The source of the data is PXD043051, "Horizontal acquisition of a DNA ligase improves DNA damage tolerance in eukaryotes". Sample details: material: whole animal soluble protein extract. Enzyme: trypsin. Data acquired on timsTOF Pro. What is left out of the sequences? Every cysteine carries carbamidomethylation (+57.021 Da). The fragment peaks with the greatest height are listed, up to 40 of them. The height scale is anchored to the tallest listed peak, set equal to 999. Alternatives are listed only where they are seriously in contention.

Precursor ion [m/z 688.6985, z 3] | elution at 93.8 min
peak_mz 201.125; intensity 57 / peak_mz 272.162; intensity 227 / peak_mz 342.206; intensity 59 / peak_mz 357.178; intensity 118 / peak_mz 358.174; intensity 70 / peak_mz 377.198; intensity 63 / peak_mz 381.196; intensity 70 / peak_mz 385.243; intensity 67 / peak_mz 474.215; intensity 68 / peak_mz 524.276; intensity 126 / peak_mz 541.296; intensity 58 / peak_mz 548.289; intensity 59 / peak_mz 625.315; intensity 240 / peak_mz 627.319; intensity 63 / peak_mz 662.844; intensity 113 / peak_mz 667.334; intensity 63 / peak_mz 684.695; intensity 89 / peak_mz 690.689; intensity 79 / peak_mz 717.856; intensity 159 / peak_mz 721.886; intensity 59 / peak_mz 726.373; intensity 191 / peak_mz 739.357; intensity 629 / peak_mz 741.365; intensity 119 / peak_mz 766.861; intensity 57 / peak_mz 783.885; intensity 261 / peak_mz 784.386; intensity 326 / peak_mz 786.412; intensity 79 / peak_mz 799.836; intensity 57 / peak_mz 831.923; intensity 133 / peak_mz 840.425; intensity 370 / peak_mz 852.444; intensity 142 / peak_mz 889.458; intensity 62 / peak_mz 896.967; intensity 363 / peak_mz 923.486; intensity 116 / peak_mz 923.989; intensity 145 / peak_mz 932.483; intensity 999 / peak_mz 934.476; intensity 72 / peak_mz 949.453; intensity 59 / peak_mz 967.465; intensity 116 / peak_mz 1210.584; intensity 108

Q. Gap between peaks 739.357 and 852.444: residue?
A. A residue mass of 113.084, that of leucine or isoleucine (L/I), matches the observed gap of 113.087.

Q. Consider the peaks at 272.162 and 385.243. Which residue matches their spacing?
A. Gap of 113.081 observed, consistent with residue mass 113.084 for leucine or isoleucine (L/I).

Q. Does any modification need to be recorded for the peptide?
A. Negative.

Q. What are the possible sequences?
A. SIALLDQLDKDINTFAMR (prob. 0.99)

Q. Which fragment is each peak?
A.
y3 377.198
y5 625.315
y6 739.357
y7 852.444
y8 967.465
y9++ 548.289
y10 1210.584
y12++ 726.373
y13++ 783.885
y14++ 840.425
y15++ 896.967
y16++ 932.483
b2 201.125
b3 272.162
b4 385.243
y8-H2O 949.453
y12-NH3++ 717.856
y14-NH3++ 831.923
y16-H2O++ 923.486
y16-NH3++ 923.989
internal LDQ 357.178
y13++ isotope 784.386

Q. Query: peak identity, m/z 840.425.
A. The m/z 840.425 peak is y14++, meaning the last 14 residues (LDQLDKDINTFAMR), charge 2+.

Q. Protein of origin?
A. Nucleolar protein 56 (EDS130_LOCUS5960, A0A813UGU8, Adineta ricciae), residues 173 to 190; it is shared, with other genes numbering 5.